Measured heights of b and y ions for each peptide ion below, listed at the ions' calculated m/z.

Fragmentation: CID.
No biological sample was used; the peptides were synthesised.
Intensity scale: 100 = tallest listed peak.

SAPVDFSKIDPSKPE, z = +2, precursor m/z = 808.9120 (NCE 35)
- 245.113 : 14 y2
- 355.198 : 1 b4
- 373.208 : 4 y3
- 460.240 : 2 y4
- 470.225 : 1 b5
- 530.769 : 3 b10 2+
- 557.293 : 71 y5
- 617.293 : 3 b6
- 631.817 : 4 y11 2+
- 672.320 : 9 y6
- 686.859 : 4 b13 2+
- 704.325 : 3 b7
- 729.877 : 57 y13 2+
- 735.385 : 10 b14 2+
- 765.396 : 3 y14 2+
- 785.404 : 6 y7
- 832.420 : 3 b8
- 913.499 : 6 y8
- 945.504 : 15 b9
- 1000.531 : 11 y9
- 1060.531 : 100 b10
- 1147.599 : 9 y10
- 1157.584 : 1 b11
- 1244.616 : 5 b12
- 1262.626 : 8 y11
- 1361.695 : 2 y12
- 1372.711 : 48 b13
- 1458.747 : 2 y13

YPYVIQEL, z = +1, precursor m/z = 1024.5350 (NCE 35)
- 389.203 : 4 y3
- 424.187 : 15 b3
- 502.287 : 5 y4
- 523.255 : 42 b4
- 601.356 : 20 y5
- 636.339 : 59 b5
- 764.398 : 62 b6
- 861.472 : 7 y7
- 893.440 : 100 b7

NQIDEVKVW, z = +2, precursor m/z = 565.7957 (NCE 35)
- 205.097 : 24 y1
- 243.109 : 42 b2
- 304.166 : 24 y2
- 356.193 : 37 b3
- 414.217 : 4 b7 2+
- 432.261 : 35 y3
- 444.745 : 1 y7 2+
- 463.751 : 9 b8 2+
- 471.220 : 9 b4
- 508.774 : 10 y8 2+
- 531.329 : 16 y4
- 600.262 : 8 b5
- 660.372 : 11 y5
- 699.331 : 29 b6
- 775.398 : 77 y6
- 827.426 : 21 b7
- 888.483 : 100 y7
- 926.494 : 85 b8
- 1016.541 : 1 y8

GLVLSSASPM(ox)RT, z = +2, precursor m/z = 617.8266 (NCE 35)
- 270.181 : 24 b3
- 276.167 : 5 y2
- 339.666 : 4 y6 2+
- 383.265 : 53 b4
- 423.202 : 4 y3
- 426.698 : 5 y8 2+
- 470.297 : 24 b5
- 483.240 : 16 y9 2+
- 520.255 : 92 y4
- 532.774 : 16 y10 2+
- 557.329 : 19 b6
- 558.298 : 88 b11 2+
- 589.316 : 28 y11 2+
- 607.287 : 100 y5
- 628.366 : 45 b7
- 678.324 : 34 y6
- 715.398 : 51 b8
- 765.356 : 38 y7
- 812.451 : 1 b9
- 852.388 : 100 y8
- 959.487 : 7 b10
- 965.472 : 22 y9

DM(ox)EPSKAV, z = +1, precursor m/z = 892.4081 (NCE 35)
- 317.218 : 6 y3
- 392.112 : 7 b3
- 404.250 : 2 y4
- 489.165 : 2 b4
- 501.303 : 72 y5
- 576.197 : 7 b5
- 630.346 : 9 y6
- 704.292 : 21 b6
- 775.329 : 72 b7
- 777.381 : 100 y7